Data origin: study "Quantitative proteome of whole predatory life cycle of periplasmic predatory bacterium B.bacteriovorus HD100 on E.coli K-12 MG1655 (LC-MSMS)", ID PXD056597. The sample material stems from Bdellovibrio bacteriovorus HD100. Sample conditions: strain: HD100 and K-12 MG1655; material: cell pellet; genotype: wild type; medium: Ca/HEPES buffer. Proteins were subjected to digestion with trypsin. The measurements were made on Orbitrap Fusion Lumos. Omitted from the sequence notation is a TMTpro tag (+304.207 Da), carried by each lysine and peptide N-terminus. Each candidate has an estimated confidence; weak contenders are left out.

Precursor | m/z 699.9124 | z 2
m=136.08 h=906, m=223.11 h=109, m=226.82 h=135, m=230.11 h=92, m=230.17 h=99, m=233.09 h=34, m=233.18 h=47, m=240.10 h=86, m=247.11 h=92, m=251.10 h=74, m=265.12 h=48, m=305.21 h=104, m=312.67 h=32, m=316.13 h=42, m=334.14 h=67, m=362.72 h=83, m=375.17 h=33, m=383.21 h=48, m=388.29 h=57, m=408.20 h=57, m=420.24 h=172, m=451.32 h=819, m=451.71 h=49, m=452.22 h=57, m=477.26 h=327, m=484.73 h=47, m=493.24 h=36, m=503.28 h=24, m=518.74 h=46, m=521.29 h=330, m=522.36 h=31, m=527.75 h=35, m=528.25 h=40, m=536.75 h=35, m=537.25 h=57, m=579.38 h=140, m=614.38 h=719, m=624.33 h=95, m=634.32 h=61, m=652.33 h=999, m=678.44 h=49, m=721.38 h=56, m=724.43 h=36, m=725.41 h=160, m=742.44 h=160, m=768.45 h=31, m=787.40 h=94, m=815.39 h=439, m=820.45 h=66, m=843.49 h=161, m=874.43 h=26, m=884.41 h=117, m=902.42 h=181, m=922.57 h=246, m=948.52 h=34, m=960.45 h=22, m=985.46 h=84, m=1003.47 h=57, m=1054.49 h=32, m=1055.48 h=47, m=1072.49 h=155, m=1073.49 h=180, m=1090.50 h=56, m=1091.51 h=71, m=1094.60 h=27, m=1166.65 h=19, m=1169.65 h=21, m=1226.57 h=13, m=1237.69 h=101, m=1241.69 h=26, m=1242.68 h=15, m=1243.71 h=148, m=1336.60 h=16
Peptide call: GDPFVGAK
Certainty: 0.95
Next best: -
Modified residues: only the fixed ones | Formula: C52[13C]14H105N11[15N]4O17 | Intensity explained: 20% | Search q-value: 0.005 | Protein match: Methyltransferase (Bd1029, Q6MP37) | Location: 175-182 | Observed mass: 1397.810 Da | Residues the ladder does not order: G1-D2, P3-F4
Fragment ions: y1 at 451.32 | y2 at 522.36 | y3 at 579.38 | y4 at 678.44 | y6 at 922.57 | b2 at 477.26 | b4 at 721.38 | b5 at 820.45 | b7 at 948.52 | tag ion at 305.21
Another precursor seems to contribute: DTMYSTSYTQYK [z=3] - b2 at 521.29 | y2 at 614.38 | b3 at 652.33 | y3 at 742.44 | b4 at 815.39 | y4 at 843.49 | b5 at 902.42 | b6 at 1003.47 | b7 at 1090.50